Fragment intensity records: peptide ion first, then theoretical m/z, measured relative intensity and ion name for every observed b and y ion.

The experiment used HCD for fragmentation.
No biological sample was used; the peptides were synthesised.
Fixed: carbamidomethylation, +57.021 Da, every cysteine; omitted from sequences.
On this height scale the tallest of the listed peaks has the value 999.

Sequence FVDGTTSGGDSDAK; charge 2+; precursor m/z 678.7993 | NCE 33
147.1128(205) = y1, 218.1499(229) = y2, 247.1441(394) = b2, 333.1768(72) = y3, 362.1711(179) = b3, 420.2089(252) = y4,
535.2358(63) = y5, 592.2573(133) = y6, 649.2787(354) = y7, 736.3108(462) = y8, 837.3585(524) = y9, 938.4061(149) = y10,
995.4276(405) = y11, 1110.4546(999) = y12, 1209.5229(74) = y13

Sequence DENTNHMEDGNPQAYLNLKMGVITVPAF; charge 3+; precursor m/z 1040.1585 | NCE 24
237.1234(26) = y2, 334.1761(999) = y3, 433.2445(45) = y4, 534.2922(12) = y5, 677.7518(12) = b12(2+), 741.7811(23) = b13(2+),
777.2997(80) = b14(2+), 842.3098(20) = b7, 858.8314(20) = b15(2+), 915.3734(16) = b16(2+), 971.3524(33) = b8, 1028.9369(29) = b18(2+),
1086.3793(35) = b9, 1158.5046(19) = b20(2+), 1187.0154(45) = b21(2+), 1236.5496(62) = b22(2+), 1257.4437(166) = b11, 1293.0916(40) = b23(2+),
1343.6155(29) = b24(2+), 1393.1497(172) = b25(2+), 1482.5551(22) = b13, 1553.5922(38) = b14, 1716.6554(29) = b15, 1829.7395(35) = b16,
1943.7825(14) = b17

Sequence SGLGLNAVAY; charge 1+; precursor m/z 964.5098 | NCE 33
182.0812(68) = y1, 253.1183(90) = y2, 258.1448(178) = b3, 315.1663(527) = b4, 423.2238(50) = y4, 428.2504(437) = b5,
537.2667(61) = y5, 542.2933(171) = b6, 613.3304(999) = b7, 650.3508(57) = y6, 712.3988(162) = b8, 783.4359(48) = b9

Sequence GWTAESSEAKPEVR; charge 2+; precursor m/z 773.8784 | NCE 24
175.1190(136) = y1, 244.1080(246) = b2, 274.1874(557) = y2, 345.1557(204) = b3, 500.2827(999) = y4, 501.7644(55) = y9(2+),
545.2354(185) = b5, 566.2856(75) = y10(2+), 601.8042(390) = y11(2+), 628.3777(325) = y5, 632.2675(69) = b6, 652.3281(709) = y12(2+),
699.4148(362) = y6, 828.4574(288) = y7, 848.3421(77) = b8, 915.4894(260) = y8, 919.3792(108) = b9, 1002.5214(623) = y9,
1047.4741(249) = b10, 1131.5641(311) = y10, 1202.6012(270) = y11, 1273.5696(305) = b12, 1303.6488(94) = y12

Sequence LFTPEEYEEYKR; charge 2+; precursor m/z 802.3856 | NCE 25
175.1190(36) = y1, 261.1598(327) = b2, 303.2139(14) = y2, 362.2074(193) = b3, 466.2773(26) = y3, 508.7378(8) = y7(2+),
573.2591(22) = y8(2+), 588.3028(6) = b5, 595.3198(29) = y4, 621.7855(999) = y9(2+), 672.3093(754) = y10(2+), 717.3454(11) = b6,
724.3624(38) = y5, 745.8436(76) = y11(2+), 880.4087(3) = b7, 887.4258(69) = y6, 1009.4513(4) = b8, 1016.4683(65) = y7,
1138.4939(5) = b9, 1145.5110(42) = y8, 1242.5637(465) = y9, 1301.5573(3) = b10, 1343.6113(123) = y10, 1429.6522(2) = b11,
1490.6798(5) = y11

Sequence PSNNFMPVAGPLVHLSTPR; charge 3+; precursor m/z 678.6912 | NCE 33
175.1190(172) = y1, 185.0921(200) = b2, 272.1717(86) = y2, 299.1350(99) = b3, 355.7008(251) = y6(2+), 373.2194(50) = y3,
405.2350(61) = y7(2+), 413.1779(165) = b4, 460.2514(249) = y4, 510.3035(229) = y9(2+), 538.8142(290) = y10(2+), 560.2463(216) = b5,
573.3355(319) = y5, 574.3328(531) = y11(2+), 623.8669(60) = y12(2+), 672.3933(999) = y13(2+), 691.2868(180) = b6, 710.3944(600) = y6,
731.3690(50) = b14(2+), 737.9136(253) = y14(2+), 809.4628(253) = y7, 868.4692(66) = y16(2+), 922.5469(83) = y8, 925.4907(61) = y17(2+),
969.0067(58) = y18(2+), 1015.4666(109) = b10, 1019.5997(232) = y9, 1076.6211(347) = y10, 1147.6582(293) = y11, 1246.7267(77) = y12,
1343.7794(287) = y13

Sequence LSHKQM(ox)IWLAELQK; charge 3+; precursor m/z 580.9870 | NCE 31
147.1128(240) = y1, 201.1234(122) = b2, 259.1526(8) = y4(2+), 275.1714(191) = y2, 338.1823(86) = b3, 351.2133(21) = y6(2+),
371.1892(244) = b6(2+), 388.2554(254) = y3, 427.7313(251) = b7(2+), 444.2529(40) = y7(2+), 466.2773(80) = b4, 517.2980(235) = y4,
520.7709(275) = b8(2+), 577.3130(206) = b9(2+), 588.3351(945) = y5, 594.3358(61) = b5, 612.8315(100) = b10(2+), 677.3528(253) = b11(2+),
701.4192(999) = y6, 733.8948(52) = b12(2+), 741.3712(211) = b6, 770.9189(243) = y12(2+), 797.9241(12) = b13(2+), 814.4349(197) = y13(2+),
854.4553(164) = b7, 887.4985(618) = y7, 1000.5826(79) = y8, 1040.5345(44) = b8, 1147.6180(14) = y9, 1153.6187(15) = b9,
1275.6765(29) = y10, 1353.6984(28) = b11

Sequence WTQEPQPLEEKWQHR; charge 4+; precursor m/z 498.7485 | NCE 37
175.1190(501) = y1, 252.1418(26) = y5(3+), 288.1343(140) = b2, 295.1559(41) = y6(3+), 312.1779(278) = y2, 377.7090(128) = y5(2+),
408.2158(142) = y9(3+), 416.1928(137) = b3, 440.2365(402) = y3, 442.2303(115) = y6(2+), 506.7516(186) = y7(2+), 545.2354(632) = b4,
563.2936(357) = y8(2+), 611.8200(782) = y9(2+), 626.3157(999) = y4, 642.2882(34) = b5, 754.4107(455) = y5, 770.3468(37) = b6,
883.4533(514) = y6, 1012.4959(590) = y7, 1125.5800(196) = y8

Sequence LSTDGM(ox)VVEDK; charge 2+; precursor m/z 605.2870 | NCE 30
147.1128(316) = y1, 201.1234(589) = b2, 262.1397(320) = y2, 391.1823(328) = y3, 417.1980(117) = b4, 490.2508(273) = y4,
505.2290(211) = y9(2+), 589.3192(173) = y5, 793.3760(491) = y7, 908.4030(638) = y8, 948.4343(229) = b9, 1009.4507(999) = y9,
1096.4827(619) = y10

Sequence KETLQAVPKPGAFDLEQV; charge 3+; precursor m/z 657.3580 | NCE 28
118.0863(283) = y1, 246.1448(330) = y2, 258.1448(27) = b2, 300.6712(70) = b5(2+), 336.1898(126) = b6(2+), 359.1925(18) = b3,
375.1874(36) = y3, 385.7240(101) = b7(2+), 472.2766(57) = b4, 488.2715(7) = y4, 575.3350(7) = b11(2+), 600.3351(125) = b5,
600.8166(29) = y11(2+), 610.8535(18) = b12(2+), 671.3723(458) = b6, 684.3877(50) = b13(2+), 741.9012(999) = b14(2+), 749.8986(7) = y14(2+),
770.4407(686) = b7, 798.4432(503) = b15(2+), 862.9645(649) = b16(2+), 867.4935(19) = b8, 926.9938(293) = b17(2+), 975.4782(14) = y9,
995.5884(27) = b9, 1200.6259(32) = y11